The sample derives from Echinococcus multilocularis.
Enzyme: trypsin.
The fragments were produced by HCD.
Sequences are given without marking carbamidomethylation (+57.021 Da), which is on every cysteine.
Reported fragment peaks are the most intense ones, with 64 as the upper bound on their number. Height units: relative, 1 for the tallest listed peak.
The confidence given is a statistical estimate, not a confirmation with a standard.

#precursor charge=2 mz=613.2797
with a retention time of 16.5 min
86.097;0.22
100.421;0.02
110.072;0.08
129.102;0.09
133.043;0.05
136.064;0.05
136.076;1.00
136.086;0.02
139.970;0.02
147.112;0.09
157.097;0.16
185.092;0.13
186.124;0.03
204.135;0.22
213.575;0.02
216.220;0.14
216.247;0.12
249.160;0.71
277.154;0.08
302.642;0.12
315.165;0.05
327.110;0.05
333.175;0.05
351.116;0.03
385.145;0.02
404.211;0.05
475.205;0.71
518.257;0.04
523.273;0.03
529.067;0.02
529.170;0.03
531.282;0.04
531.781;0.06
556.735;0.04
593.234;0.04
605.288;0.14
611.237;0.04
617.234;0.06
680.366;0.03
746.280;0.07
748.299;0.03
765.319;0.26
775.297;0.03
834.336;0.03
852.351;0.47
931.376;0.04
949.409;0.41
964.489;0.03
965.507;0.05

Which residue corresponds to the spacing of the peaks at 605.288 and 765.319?
Here the gap is 160.031, a match for cysteine (C) with carbamidomethylation with its residue mass of 160.031.

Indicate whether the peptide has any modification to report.
None to report.

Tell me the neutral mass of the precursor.
First m/z − 1.00728, then × 2: 1224.545 Da.

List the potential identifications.
- LYPSCSNAEGK, probability 99%

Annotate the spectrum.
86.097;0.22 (immonium L/I)
100.421;0.02 (?)
110.072;0.08 (?)
129.102;0.09 (y1-H2O)
133.043;0.05 (immonium C(cam))
136.064;0.05 (?)
136.076;1.00 (immonium Y)
136.086;0.02 (?)
139.970;0.02 (?)
147.112;0.09 (y1)
157.097;0.16 (internal PS-CO)
185.092;0.13 (internal PS)
186.124;0.03 (y2-H2O)
204.135;0.22 (y2)
213.575;0.02 (?)
216.220;0.14 (?)
216.247;0.12 (?)
249.160;0.71 (a2)
277.154;0.08 (b2)
302.642;0.12 (?)
315.165;0.05 (y3-H2O)
327.110;0.05 (?)
333.175;0.05 (y3)
351.116;0.03 (?)
385.145;0.02 (?)
404.211;0.05 (y4)
475.205;0.71 (y9++)
518.257;0.04 (y5)
523.273;0.03 (?)
529.067;0.02 (?)
529.170;0.03 (?)
531.282;0.04 (?)
531.781;0.06 (?)
556.735;0.04 (y10++)
593.234;0.04 (?)
605.288;0.14 (y6)
611.237;0.04 (?)
617.234;0.06 (internal PSCSNA)
680.366;0.03 (?)
746.280;0.07 (?)
748.299;0.03 (y7-NH3)
765.319;0.26 (y7)
775.297;0.03 (?)
834.336;0.03 (y8-H2O)
852.351;0.47 (y8)
931.376;0.04 (?)
949.409;0.41 (y9)
964.489;0.03 (?)
965.507;0.05 (?)

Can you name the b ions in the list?
b2.

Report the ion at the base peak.
The ion observed at m/z 136.076 is immonium Y. It represents the immonium ion of tyrosine.

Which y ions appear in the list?
y1, y2, y3, y4, y5, y6, y7, y8, y9 and y10.

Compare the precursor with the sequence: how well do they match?
The calculated m/z comes out at 613.2795, for an error of +0.3 ppm.